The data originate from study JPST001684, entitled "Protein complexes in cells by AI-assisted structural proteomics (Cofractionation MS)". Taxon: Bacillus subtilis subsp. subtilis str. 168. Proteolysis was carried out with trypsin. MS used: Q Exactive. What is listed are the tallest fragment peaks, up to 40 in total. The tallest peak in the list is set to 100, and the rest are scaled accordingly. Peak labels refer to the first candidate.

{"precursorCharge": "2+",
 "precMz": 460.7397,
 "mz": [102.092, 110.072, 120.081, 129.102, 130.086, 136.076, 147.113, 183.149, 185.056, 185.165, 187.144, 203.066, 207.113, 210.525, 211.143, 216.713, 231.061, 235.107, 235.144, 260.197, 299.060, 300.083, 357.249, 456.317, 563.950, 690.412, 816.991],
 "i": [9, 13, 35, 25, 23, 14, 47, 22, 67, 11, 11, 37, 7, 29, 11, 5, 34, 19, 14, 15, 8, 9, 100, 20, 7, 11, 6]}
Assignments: [(147.113, "y1"), (260.197, "y2"), (357.249, "y3"), (456.317, "y4"), (690.412, "y6"), (231.061, "b2"), (129.102, "y1-H2O"), (130.086, "y1-NH3"), (300.083, "b3-H2O"), (203.066, "a2"), (183.149, "int PL-CO"), (207.113, "int SF-CO"), (211.143, "int PL"), (235.107, "int SF"), (120.081, "immonium F")]
Interpretation: DDSFVPLK
How sure: secure, 99%
Chemical formula: C42H65N9O14; Explained intensity: 68%; Bond coverage: 5 of 7; Protein's organism: Bacillus subtilis; Precursor neutral mass: 919.465 Da